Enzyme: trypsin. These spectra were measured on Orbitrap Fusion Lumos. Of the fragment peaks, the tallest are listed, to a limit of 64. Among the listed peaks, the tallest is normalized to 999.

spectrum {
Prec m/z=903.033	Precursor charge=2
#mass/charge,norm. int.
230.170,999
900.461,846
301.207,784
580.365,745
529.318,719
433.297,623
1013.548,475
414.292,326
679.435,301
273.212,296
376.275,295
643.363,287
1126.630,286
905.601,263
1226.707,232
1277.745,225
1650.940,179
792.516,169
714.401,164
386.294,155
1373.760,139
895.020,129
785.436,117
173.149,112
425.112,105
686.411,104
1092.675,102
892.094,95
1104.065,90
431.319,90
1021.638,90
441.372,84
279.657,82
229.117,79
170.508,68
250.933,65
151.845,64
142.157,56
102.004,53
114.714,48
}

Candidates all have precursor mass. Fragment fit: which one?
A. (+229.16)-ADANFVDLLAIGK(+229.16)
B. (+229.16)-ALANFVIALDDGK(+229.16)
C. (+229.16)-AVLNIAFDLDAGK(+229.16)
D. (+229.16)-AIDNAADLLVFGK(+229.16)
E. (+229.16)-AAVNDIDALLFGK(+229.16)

Result: D, (+229.16)-AIDNAADLLVFGK(+229.16). Per candidate, the matched b and y ions number 3 for A, 4 for B, 3 for C, 15 for D and 4 for E.

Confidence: near certain, 99%
Peak annotations: 376.275 y1, 433.297 y2, 580.365 y3, 679.435 y4, 792.516 y5, 905.601 y6, 301.207 b1, 414.292 b2, 529.318 b3, 643.363 b4, 714.401 b5, 785.436 b6, 900.461 b7, 1013.548 b8, 1126.630 b9, 1373.760 y11-H2O, 273.212 a1, 386.294 a2, 229.117 int. ID, 230.170 tag ion